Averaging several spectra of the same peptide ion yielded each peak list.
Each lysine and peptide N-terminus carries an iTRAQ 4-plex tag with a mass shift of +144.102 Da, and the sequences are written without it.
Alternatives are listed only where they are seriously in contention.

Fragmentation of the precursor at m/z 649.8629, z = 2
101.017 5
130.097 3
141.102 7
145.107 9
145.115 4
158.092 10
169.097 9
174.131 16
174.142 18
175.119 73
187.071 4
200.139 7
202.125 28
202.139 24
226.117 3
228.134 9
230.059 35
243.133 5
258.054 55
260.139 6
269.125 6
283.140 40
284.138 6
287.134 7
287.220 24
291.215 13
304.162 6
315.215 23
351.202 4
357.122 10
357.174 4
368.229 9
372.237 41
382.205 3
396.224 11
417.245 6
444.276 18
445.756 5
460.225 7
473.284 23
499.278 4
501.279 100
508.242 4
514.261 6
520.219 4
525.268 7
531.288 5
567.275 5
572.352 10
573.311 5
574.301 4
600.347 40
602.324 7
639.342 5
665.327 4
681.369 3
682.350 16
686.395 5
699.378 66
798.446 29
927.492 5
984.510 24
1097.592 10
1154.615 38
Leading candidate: GLGEVPANLER (0.99)
Share of listed intensity explained: 65%
Organism: Arabidopsis thaliana
Stretches of unproven order: none
Assignments: {"int PA-CO": 141.102, "cleaved tag": 145.107, "y1-NH3": 158.092, "int PA": 169.097, "y1": 175.119, "int GE": 187.071, "int NL-CO": 200.139, "int NL": 228.134, "int LE": 243.133, "int PAN": 283.140, "int PAN M+1": 284.138, "y2-NH3": 287.134, "a2": 287.220, "y2": 304.162, "b2": 315.215, "int NLE": 357.174, "b3": 372.237, "int VPAN": 382.205, "int PANL": 396.224, "y3": 417.245, "a4": 473.284, "b4": 501.279, "y4-NH3": 514.261, "int PANLE": 525.268, "y4": 531.288, "a5": 572.352, "b5": 600.347, "y5": 602.324, "y6-H2O": 681.369, "y6-NH3": 682.350, "y6": 699.378, "y7": 798.446, "y8": 927.492, "y9": 984.510, "y10": 1097.592}

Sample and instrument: Sample source (organism): Arabidopsis thaliana. Fragmentation method: HCD.